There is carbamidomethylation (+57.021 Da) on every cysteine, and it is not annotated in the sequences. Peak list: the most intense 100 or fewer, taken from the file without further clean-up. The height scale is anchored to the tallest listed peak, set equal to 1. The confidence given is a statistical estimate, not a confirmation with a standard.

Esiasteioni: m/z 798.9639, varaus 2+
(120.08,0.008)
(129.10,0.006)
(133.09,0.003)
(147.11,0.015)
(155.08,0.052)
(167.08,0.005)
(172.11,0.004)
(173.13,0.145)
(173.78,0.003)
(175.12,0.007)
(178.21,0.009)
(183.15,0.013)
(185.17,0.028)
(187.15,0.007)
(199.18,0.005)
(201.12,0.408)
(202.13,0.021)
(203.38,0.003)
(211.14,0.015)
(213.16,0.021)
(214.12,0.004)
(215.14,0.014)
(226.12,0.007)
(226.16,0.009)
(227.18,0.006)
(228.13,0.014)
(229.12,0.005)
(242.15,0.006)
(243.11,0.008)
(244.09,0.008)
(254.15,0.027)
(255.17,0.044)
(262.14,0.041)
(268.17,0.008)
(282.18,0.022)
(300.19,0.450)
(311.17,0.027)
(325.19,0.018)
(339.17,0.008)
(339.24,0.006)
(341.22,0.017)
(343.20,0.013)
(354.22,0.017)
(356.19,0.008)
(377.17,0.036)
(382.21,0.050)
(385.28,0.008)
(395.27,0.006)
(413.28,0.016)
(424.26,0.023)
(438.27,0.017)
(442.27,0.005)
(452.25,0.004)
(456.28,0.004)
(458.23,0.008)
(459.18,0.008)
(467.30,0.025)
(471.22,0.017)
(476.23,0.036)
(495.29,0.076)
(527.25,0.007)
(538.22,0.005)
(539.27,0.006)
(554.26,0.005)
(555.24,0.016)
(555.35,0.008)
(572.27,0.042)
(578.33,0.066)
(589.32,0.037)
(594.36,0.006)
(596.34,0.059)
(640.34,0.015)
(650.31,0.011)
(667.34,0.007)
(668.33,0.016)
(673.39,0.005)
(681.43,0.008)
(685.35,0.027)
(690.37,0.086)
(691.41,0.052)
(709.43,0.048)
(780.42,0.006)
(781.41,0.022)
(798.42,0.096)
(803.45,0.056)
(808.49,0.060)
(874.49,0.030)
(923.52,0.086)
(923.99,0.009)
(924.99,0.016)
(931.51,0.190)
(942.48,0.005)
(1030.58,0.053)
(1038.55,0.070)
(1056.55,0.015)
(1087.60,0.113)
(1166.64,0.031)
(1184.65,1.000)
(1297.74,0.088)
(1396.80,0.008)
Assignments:
* 147.11 = y1 +K
* 262.14 = y2 +D
* 377.17 = y3 +D
* 476.23 = y4 +V
* 589.32 = y5 +I
* 690.37 = y6 +T
* 803.45 = y7 +I
* 874.49 = y8 +A
* 931.51 = y9 +G
* 1030.58 = y10 +V
* 1087.60 = y11 +G
* 1184.65 = y12 +P
* 1297.74 = y13 +L
* 1396.80 = y14 +V
* 201.12 = b2 +SI
* 300.19 = b3 +V
* 413.28 = b4 +L
* 129.10 = y1-H2O
* 458.23 = y4-H2O
* 1166.64 = y12-H2O
* 282.18 = b3-H2O
* 395.27 = b4-H2O
* 173.13 = a2
* 385.28 = a4
* 155.08 = int PG
* 183.15 = int LP-CO
* 185.17 = int IV-CO
* 187.15 = int IT-CO
* 211.14 = int LP
* 213.16 = int IV
* 214.12 = int GVG
* 215.14 = int IT
* 228.13 = int VGA
* 242.15 = int GAI
* 254.15 = int PGV
* 268.17 = int LPG
* 311.17 = int PGVG
* 341.22 = int VGAI
* 343.20 = int GAIT
* 382.21 = int PGVGA
* 495.29 = int PGVGAI
* 202.13 = b2 13C
First choice: SIVLPGVGAITIVDDK - firm
PTMs: none | Calculated mass: 1595.9134 Da | Backbone bonds with an ion: 14 of 15 | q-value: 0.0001 | Neutral mass: 1595.913 Da

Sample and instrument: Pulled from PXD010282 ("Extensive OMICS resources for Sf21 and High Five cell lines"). Species in the dataset: Spodoptera frugiperda and Trichoplusia ni. Sample details: strain: High Five; material: cells; extract: tryptic peptides, high pH reversed-phase prefractionated; method: MaxQuant Andromeda peak list, HCD FTMS. Digestion: trypsin. The software merged each recognised isotope cluster into one peak at charge 1.